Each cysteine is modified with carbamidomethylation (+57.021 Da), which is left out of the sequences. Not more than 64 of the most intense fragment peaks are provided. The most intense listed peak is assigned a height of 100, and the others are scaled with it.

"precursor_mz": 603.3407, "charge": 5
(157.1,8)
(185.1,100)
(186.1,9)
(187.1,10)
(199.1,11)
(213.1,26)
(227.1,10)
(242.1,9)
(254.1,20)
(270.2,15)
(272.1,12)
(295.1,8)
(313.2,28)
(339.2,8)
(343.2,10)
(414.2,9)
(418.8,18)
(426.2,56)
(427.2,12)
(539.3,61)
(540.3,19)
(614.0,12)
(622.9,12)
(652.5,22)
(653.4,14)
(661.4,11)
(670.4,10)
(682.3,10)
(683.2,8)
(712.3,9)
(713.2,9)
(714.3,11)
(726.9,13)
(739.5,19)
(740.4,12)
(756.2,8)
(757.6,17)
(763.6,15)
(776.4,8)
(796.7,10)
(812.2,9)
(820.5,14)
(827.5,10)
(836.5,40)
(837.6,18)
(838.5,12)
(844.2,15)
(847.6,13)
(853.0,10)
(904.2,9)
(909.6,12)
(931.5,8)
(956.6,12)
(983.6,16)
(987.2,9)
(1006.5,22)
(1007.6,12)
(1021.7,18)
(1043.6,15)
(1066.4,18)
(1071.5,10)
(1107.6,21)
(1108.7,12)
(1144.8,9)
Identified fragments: 185.1 -> y1 +R[Label:13C(6)15N(4)], 313.2 -> y2 +Q, 157.1 -> y2++, 426.2 -> y3 +L, 539.3 -> y4 +L, 652.5 -> y5 +I, 739.5 -> y6 +S, 836.5 -> y7 +P, 418.8 -> y7++, 1006.5 -> y9 +GL, 1107.6 -> y10 +T, 622.9 -> y11++ +H, 853.0 -> y15++, 909.6 -> y16++ +L, 1021.7 -> y18++ +SH, 1144.8 -> y20++ +FV, 213.1 -> b2 +VL, 270.2 -> b3 +G, 295.1 -> y2-H2O, 343.2 -> a4, 427.2 -> y3 iso1, 540.3 -> y4 iso1, 837.6 -> y7 iso1, 1007.6 -> y9 iso1, 1108.7 -> y10 iso1
ID: VLGTLAAVFVSHLHADHHTGLPSILLQR[Label:13C(6)15N(4)]
Confidence in the match: confident, 99%
PTMs: a heavy SILAC label on R28
Monoisotopic mass: 3011.6697 Da
Precursor error: -0.8 ppm
Matched intensity: 57%
Protein match: Zinc phosphodiesterase ELAC protein 2 (ELAC2, Q9BQ52)
Organism: Homo sapiens

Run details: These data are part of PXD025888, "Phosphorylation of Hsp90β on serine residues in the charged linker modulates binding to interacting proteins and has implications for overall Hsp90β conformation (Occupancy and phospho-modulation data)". This one is from Homo sapiens. Spectrometer: Orbitrap Fusion. Low-resolution MS/MS; allow 0.5 m/z on fragment masses.